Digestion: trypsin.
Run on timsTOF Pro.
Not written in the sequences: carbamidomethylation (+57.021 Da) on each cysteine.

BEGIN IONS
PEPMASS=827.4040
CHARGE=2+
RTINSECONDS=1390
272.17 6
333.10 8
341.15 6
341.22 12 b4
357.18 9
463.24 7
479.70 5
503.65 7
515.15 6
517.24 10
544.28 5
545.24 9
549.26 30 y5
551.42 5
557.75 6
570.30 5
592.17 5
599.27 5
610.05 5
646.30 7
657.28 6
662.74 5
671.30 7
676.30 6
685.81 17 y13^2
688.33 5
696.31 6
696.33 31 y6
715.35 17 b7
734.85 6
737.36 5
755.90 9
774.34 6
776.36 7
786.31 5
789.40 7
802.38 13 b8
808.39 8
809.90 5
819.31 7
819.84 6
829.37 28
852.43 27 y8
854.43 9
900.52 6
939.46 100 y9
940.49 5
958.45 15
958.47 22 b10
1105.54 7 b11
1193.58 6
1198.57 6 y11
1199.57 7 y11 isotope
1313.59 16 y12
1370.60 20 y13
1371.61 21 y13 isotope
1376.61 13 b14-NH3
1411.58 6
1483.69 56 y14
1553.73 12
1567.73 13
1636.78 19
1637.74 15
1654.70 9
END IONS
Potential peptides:
1. VALGDCVSGVFSSNNK	secure
Modified residues: only the fixed ones
Monoisotopic mass: 1652.7828 Da
Mass error: +6.4 ppm
Order taken from the database: V1-A2, C6-V7, G9-V10, S12-K16